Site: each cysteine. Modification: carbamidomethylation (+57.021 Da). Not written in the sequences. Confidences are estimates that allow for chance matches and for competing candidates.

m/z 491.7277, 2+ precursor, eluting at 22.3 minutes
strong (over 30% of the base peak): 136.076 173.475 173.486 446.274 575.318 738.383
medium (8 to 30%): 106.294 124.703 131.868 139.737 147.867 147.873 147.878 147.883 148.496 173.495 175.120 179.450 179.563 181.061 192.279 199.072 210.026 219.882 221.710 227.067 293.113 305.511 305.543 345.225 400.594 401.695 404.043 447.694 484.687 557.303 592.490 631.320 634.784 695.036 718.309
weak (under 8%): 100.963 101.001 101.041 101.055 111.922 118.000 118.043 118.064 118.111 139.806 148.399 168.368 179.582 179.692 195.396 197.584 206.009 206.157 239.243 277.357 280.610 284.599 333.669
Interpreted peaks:
175.120  y1
345.225  y3
446.274  y4
575.318  y5
738.383  y6
557.303  y5-H2O
227.067  b2-H2O
136.076  imm Y
Best match: EDYETGLR
Estimated probability: 99%
Chemical formula: C41H63N11O17
Precursor mass error: +0.5 ppm
Intensity explained: 37%
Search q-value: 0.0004
From protein: Isoleucine--tRNA ligase (ileS, Q72AR5)
Species: Nitratidesulfovibrio vulgaris

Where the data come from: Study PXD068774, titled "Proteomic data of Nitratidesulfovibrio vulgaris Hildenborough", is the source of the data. Sample: Nitratidesulfovibrio vulgaris str. Hildenborough. Conditions of this sample: strain: Hildenborough DSM 644; material: whole cell pellet; treatment: no sulfamethoxazole; dose: 0 µM; medium: hydrogen, acetate, sulfate; time: day 31, late stationary phase; extract: tryptic digest of crude extract. Peptides were produced with trypsin as the protease. The instrument in this experiment was Orbitrap Fusion; ions were fragmented by HCD.